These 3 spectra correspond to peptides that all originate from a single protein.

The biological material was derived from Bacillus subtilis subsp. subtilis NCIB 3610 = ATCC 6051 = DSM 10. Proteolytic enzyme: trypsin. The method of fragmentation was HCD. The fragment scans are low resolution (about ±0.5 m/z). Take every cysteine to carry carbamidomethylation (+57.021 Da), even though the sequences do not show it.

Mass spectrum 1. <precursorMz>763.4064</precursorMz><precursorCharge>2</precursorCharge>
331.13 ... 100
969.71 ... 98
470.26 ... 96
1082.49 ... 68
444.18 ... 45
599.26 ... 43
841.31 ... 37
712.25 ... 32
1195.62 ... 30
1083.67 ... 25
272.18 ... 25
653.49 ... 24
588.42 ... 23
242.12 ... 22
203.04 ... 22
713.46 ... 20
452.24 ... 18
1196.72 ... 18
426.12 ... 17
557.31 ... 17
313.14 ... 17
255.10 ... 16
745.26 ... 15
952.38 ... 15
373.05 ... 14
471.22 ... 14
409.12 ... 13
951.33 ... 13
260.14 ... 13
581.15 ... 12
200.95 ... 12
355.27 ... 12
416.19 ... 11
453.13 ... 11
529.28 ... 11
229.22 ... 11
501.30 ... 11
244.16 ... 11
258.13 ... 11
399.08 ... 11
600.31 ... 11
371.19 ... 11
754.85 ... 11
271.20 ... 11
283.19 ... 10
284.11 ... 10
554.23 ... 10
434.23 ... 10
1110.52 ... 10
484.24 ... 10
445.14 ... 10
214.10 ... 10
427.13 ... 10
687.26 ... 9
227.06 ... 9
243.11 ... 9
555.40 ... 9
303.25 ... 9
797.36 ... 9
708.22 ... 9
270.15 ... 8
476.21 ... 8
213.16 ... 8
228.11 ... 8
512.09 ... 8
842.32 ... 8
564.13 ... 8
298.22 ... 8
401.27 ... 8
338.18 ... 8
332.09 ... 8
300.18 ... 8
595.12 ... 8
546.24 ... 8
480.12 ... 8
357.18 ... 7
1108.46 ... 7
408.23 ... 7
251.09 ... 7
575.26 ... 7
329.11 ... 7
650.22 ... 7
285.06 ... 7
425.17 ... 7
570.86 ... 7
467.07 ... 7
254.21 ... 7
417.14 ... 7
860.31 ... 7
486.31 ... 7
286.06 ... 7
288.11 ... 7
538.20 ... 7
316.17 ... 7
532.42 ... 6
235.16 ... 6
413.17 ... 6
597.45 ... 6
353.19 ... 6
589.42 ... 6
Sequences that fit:
- AMQLLQELEPTPR, 99%
What each peak is:
272.18,y2 +PR
373.05,y3 +T
470.26,y4 +P
599.26,y5 +E
712.25,y6 +L
841.31,y7 +E
1082.49,y9 +LQ
1195.62,y10 +L
203.04,b2 +AM
331.13,b3 +Q
444.18,b4 +L
557.31,b5 +L
254.21,y2-H2O
255.10,y2-NH3
452.24,y4-H2O
952.38,y8-NH3
313.14,b3-H2O
426.12,b4-H2O
797.36,b7-NH3
416.19,a4
529.28,a5
445.14,b4 iso1
471.22,y4 iso1
600.31,y5 iso1
842.32,y7 iso1
1083.67,y9 iso1
1196.72,y10 iso1

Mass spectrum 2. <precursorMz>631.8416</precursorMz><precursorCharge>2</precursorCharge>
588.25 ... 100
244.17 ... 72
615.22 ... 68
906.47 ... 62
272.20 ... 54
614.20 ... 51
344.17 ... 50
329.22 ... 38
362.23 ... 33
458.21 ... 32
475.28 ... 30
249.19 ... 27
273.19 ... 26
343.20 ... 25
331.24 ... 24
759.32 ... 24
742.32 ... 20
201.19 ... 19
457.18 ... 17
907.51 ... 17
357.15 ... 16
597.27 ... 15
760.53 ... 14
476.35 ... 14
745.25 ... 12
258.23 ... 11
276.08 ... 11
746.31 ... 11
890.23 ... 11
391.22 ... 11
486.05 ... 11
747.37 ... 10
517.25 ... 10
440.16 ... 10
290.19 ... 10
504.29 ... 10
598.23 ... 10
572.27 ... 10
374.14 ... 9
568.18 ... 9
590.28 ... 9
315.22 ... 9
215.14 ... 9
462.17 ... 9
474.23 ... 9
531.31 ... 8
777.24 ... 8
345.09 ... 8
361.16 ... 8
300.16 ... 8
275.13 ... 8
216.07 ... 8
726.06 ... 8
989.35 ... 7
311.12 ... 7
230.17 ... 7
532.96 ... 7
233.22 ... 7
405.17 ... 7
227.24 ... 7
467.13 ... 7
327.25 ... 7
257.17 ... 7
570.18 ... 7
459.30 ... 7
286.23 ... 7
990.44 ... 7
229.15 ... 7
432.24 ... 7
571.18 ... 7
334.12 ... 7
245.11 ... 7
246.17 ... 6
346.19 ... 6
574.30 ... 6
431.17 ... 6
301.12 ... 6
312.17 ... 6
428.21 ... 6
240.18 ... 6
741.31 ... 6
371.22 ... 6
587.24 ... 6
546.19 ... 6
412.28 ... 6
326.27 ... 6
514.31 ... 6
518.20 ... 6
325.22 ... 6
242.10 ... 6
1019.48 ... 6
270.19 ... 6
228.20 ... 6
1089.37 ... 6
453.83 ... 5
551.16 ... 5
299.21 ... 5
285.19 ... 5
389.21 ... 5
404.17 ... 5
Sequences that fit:
- AGDIFQGVLSQK, 99%
What each peak is:
275.13,y2 +QK
362.23,y3 +S
475.28,y4 +L
574.30,y5 +V
759.32,y7 +QG
906.47,y8 +F
1019.48,y9 +I
244.17,b3 +AGD
357.15,b4 +I
504.29,b5 +F
257.17,y2-H2O
258.23,y2-NH3
344.17,y3-H2O
458.21,y4-NH3
615.22,b6-NH3
459.30,y4-NH3 iso1
907.51,y8 iso1

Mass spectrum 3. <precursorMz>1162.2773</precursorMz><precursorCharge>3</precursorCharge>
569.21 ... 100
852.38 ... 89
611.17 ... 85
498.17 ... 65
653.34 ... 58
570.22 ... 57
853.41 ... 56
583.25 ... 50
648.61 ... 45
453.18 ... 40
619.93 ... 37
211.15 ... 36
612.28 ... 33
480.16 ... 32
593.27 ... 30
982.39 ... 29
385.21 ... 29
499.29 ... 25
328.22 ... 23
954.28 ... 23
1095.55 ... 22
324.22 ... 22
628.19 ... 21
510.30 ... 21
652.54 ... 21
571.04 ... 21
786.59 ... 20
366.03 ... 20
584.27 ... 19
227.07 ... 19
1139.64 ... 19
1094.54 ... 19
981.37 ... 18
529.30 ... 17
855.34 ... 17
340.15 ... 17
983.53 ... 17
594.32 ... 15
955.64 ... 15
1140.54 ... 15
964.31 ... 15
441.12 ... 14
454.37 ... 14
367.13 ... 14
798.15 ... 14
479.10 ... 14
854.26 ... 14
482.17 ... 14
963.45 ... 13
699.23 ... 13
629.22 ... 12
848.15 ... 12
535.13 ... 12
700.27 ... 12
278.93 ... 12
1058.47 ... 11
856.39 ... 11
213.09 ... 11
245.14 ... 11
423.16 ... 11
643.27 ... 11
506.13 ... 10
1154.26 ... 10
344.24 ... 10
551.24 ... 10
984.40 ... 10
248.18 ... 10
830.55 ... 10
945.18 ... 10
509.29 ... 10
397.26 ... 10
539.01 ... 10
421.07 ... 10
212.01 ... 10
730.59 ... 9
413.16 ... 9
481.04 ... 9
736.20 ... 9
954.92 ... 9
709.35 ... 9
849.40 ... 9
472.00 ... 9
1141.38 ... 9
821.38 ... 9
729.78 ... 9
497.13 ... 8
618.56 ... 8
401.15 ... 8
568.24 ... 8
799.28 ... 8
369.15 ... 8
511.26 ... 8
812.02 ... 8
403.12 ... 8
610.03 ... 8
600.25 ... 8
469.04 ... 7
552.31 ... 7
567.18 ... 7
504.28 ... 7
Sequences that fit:
- TPELGIPFVGGAVGYLSYDMIPLIEPSVPSHTK, 99%
What each peak is:
248.18,y2 +TK
385.21,y3 +H
472.00,y4 +S
569.21,y5 +P
852.38,y8 +PSV
981.37,y9 +E
1094.54,y10 +I
1095.55,y19²⁺
328.22,b3 +TPE
441.12,b4 +L
498.17,b5 +G
611.17,b6 +I
855.34,b8 +PF
619.93,b13²⁺
786.59,b16²⁺ +GYL
551.24,y5-H2O
963.45,y9-H2O
423.16,b4-H2O
480.16,b5-H2O
593.27,b6-H2O
1139.64,b22²⁺ or b12
481.04,b5-H2O iso1
499.29,b5 iso1
594.32,b6-H2O iso1
612.28,b6 iso1
853.41,y8 iso1
856.39,b8 iso1

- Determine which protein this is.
  Anthranilate synthase component 1 (trpE, P03963).

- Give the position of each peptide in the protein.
  TPELGIPFVGGAVGYLSYDMIPLIEPSVPSHTK (109-141), AGDIFQGVLSQK (247-258), AMQLLQELEPTPR (416-428).

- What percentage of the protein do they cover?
  58 of its 515 residues (11%).